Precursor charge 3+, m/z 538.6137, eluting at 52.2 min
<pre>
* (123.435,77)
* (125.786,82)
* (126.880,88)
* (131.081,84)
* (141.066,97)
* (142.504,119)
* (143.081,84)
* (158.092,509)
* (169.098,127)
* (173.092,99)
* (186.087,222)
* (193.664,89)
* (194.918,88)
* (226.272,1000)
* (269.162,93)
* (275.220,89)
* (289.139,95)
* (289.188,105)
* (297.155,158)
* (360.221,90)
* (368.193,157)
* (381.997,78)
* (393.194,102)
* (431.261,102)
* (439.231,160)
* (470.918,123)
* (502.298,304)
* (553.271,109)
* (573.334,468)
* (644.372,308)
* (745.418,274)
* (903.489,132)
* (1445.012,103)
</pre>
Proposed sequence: NAPAGAAASSATAAAAAAAK 99%
Modified residues: none; Chemical formula: C66H112N22O25; Share of listed intensity explained: 59%; Cleavages seen: 10 of 19; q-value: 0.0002; Protein: Uncharacterized protein (CHLRE_03g184050v5, A0A2K3DXZ3); Residues the ladder does not order: N1-A2, P3-A7, A8-S9, S10-A11, A18-K20
Ions assigned: [(143.081, "internal-AA"), (158.092, "a2"), (169.098, "internal-AP"), (173.092, "internal-AT"), (186.087, "b2"), (289.188, "y3"), (297.155, "internal-APAG"), (360.221, "y4"), (368.193, "internal-PAGAA"), (431.261, "y5"), (439.231, "internal-PAGAAA"), (502.298, "y6"), (553.271, "b7"), (573.334, "y7"), (644.372, "y8"), (745.418, "y9"), (903.489, "y11")]

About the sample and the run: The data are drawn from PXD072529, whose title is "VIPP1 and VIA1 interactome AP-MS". Species listed for the study: Synechocystis sp. PCC 6803 and Chlamydomonas reinhardtii. The proteins underwent trypsin digestion. Fragmentation type: HCD.